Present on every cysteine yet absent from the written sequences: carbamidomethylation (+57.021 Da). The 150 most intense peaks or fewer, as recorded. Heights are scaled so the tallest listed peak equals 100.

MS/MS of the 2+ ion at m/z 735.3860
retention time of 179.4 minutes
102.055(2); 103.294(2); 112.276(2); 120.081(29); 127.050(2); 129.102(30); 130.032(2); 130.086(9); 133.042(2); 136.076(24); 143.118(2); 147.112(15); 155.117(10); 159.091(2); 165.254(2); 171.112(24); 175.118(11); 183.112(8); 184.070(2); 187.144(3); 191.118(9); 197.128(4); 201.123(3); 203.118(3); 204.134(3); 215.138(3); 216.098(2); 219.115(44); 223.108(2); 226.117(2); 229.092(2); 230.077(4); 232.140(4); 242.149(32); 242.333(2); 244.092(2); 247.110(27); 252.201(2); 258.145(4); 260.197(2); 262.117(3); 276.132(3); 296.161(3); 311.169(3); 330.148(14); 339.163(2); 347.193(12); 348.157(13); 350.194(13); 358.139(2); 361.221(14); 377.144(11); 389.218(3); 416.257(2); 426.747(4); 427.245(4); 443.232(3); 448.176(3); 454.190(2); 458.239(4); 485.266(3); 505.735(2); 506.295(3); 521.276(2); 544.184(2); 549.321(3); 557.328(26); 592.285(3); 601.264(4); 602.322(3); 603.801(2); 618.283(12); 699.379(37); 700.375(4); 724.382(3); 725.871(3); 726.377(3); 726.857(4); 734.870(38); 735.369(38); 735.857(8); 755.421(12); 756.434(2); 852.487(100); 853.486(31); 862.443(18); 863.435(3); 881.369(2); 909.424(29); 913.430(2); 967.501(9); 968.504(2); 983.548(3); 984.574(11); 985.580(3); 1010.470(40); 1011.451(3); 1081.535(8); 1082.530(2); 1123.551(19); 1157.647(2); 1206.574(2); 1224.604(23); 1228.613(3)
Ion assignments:
147.112 → y1
347.193 → y3
557.328 → y5
755.421 → y7
852.487 → y8
426.747 → y8++
967.501 → y9
1081.535 → y10
1228.613 → y11
171.112 → b2
242.149 → b3
389.218 → b4
618.283 → b6
913.430 → b9
1010.470 → b10
1123.551 → b11
129.102 → y1-H2O
130.086 → y1-NH3
258.145 → y2-H2O
601.264 → b6-NH3
143.118 → a2
361.221 → a4
726.857 → prec-NH3++
276.132 → internal GAF
296.161 → internal PPT
377.144 → internal FND
506.295 → internal PPTPI
102.055 → E immonium
120.081 → F immonium
427.245 → y8++ iso1
853.486 → y8 iso1
968.504 → y9 iso1
1082.530 → y10 iso1
Matches:
  LGAFNDPPTPIAEK	very high
Modified residues: none
Calculated monoisotopic mass: 1468.7562 Da
Mass error: +0.9 ppm
Share of listed intensity explained: 48%
Backbone bonds with an ion: 10 of 13
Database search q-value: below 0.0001
Measured neutral mass: 1468.757 Da
Apparently also in the isolation window: M[Oxidation]VTLTGPYSCIGR [z=2] - y1 175.118, y2 232.140, b2 247.110, b3 348.157, y5 592.285, y8 909.424, y11 1224.604

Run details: Sample source (organism): Trichoplax sp. H2. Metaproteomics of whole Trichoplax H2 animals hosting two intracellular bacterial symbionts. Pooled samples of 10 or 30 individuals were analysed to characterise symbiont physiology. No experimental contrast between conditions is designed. Sample details: material: whole animals. Proteins were cut into peptides with trypsin. For these measurements the instrument was Q Exactive and fragmentation was done by HCD.